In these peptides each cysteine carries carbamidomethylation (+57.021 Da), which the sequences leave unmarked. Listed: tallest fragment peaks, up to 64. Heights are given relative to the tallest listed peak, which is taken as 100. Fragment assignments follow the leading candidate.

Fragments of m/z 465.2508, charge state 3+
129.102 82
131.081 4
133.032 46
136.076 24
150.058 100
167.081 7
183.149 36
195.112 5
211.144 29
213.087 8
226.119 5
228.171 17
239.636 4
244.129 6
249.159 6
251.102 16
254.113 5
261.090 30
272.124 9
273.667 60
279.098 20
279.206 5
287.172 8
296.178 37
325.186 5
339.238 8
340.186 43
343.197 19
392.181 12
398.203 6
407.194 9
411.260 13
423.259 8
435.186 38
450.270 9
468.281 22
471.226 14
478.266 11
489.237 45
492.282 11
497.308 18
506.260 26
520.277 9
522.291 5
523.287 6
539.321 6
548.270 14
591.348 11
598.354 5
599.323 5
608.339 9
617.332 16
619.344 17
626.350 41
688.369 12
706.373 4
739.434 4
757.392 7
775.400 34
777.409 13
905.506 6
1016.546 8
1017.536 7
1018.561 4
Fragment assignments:
136.076: immonium Y
150.058: y1
211.144: b2-NH3
228.171: b2
244.129: KD internal
261.090: y2-H2O
279.098: y2
287.172: SAK internal
325.186: b3-H2O
339.238: KPL internal
340.186: PLE internal
343.197: b3
392.181: y3
407.194: KDY internal
468.281: KPLE internal
471.226: y4-H2O
478.266: a4
489.237: y4
506.260: b4
520.277: KDYI internal
591.348: a5
599.323: y5-H2O
617.332: y5
619.344: b5
688.369: y6
706.373: b6
757.392: y7-H2O
775.400: y7
777.409: b7
905.506: b8
Call: VKDYISAKPLEM
Confidence: very high, 99%
Elemental formula: C63H104N14O19S | Explained intensity: 52% | Protein match: StAR-related lipid transfer protein 7, mitochondrial (STARD7, Q9NQZ5) | Taxon: Homo sapiens

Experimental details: The analysed material came from Homo sapiens. The peptide ions were fragmented by HCD.